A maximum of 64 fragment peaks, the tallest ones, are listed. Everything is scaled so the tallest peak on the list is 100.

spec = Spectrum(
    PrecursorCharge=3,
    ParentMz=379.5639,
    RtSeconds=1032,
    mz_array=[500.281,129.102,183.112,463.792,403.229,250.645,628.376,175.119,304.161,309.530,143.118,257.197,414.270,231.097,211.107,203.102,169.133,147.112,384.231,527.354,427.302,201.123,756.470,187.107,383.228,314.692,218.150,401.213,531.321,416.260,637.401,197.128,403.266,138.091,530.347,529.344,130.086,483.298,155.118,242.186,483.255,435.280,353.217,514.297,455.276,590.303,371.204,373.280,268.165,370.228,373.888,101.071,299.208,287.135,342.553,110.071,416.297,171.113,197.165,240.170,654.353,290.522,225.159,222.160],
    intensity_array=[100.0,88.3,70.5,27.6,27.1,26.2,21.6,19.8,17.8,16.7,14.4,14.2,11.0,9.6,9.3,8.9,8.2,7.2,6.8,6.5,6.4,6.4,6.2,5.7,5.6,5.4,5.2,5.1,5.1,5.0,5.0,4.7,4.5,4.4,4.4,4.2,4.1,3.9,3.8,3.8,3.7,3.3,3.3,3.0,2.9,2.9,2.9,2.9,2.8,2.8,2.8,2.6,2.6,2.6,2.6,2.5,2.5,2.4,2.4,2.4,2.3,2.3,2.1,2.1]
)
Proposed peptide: [-17.0265]-QVGLKKPVER - 0.99
Mods: cyclisation to pyroglutamate on the N-terminus
Chemical formula: C51H89N15O14
Calculated monoisotopic mass: 1135.6713 Da
Precursor mass error: -1.3 ppm
Bond coverage: 9 of 9
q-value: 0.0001
Observed mass: 1135.670 Da
Residues the ladder does not order: none
Fragment ions: 175.119: y1 +R; 304.161: y2 +E; 403.229: y3 +V; 500.281: y4 +P; 250.645: y4++; 628.376: y5 +K; 314.692: y5++; 756.470: y6 +K; 435.280: y7++ +L; 290.522: y7+++; 463.792: y8++ +G; 309.530: y8+++; 342.553: y9+++ +V; 211.107: b2 +[-17.0265]-QV; 637.401: b6; 287.135: y2-NH3; 483.255: y4-NH3; 370.228: y6-NH3++; 455.276: y8-NH3++; 183.112: a2; 373.888: parent-NH3+++; 143.118: GL-CO internal; 169.133: PV-CO internal; 171.113: GL internal; 197.128: PV internal; 242.186: LK internal; 257.197: KK internal; 299.208: GLK internal; 427.302: GLKK internal; 101.071: Q immonium

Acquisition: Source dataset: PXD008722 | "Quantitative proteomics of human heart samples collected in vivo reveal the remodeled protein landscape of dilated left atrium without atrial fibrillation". The sample derives from Homo sapiens. The sample: material: right atrium biopsy; clinical group: mitral valve regurgitation; fraction: 3. Proteins were digested with trypsin. Tandem mass spectra were obtained on Q Exactive by means of HCD fragmentation.